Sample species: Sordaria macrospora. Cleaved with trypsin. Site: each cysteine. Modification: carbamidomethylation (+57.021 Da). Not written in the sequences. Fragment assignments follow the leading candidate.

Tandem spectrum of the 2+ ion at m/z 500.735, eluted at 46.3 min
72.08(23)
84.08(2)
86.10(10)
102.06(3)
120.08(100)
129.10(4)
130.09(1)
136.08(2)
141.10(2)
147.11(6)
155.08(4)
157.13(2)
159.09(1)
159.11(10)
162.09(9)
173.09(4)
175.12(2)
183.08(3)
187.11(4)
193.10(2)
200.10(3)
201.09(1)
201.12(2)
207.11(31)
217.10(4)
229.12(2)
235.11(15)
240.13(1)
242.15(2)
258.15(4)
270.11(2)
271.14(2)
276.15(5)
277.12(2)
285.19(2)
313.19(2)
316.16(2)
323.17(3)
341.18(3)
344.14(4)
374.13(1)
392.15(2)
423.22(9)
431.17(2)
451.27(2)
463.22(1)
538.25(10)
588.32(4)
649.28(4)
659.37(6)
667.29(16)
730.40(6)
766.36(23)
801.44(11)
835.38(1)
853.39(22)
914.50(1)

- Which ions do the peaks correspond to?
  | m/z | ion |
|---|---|
| 72.08 | imm. V |
| 84.08 | imm. K-NH3 |
| 102.06 | imm. E |
| 120.08 | imm. F |
| 129.10 | y_1-H2O |
| 130.09 | y_1-NH3 |
| 147.11 | y_1 |
| 159.11 | internal SV-CO |
| 187.11 | internal SV |
| 201.12 | internal VE-CO |
| 207.11 | a_2 |
| 217.10 | b_2-H2O |
| 229.12 | internal VE |
| 235.11 | b_2 |
| 258.15 | y_2-H2O |
| 276.15 | y_2 |
| 277.12 | internal FE |
| 316.16 | b_3-H2O |
| 344.14 | internal VED |
| 374.13 | internal EDF-H2O |
| 392.15 | internal EDF |
| 423.22 | y_3 |
| 431.17 | internal SVED |
| 463.22 | b_4 |
| 538.25 | y_4 |
| 649.28 | y_5-H2O |
| 667.29 | y_5 |
| 766.36 | y_6 |
| 835.38 | y_7-H2O |
| 853.39 | y_7 |

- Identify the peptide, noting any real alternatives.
  FSVEDFEK (99%)
Apparently also in the isolation window: EASVAGAIAAAHYIR, charge 3, m/z 500.60; its peaks: y_1 175.12, b_2 201.09, y_3 451.27, y_4 588.32, y_5 659.37, y_6 730.40, y_7 801.44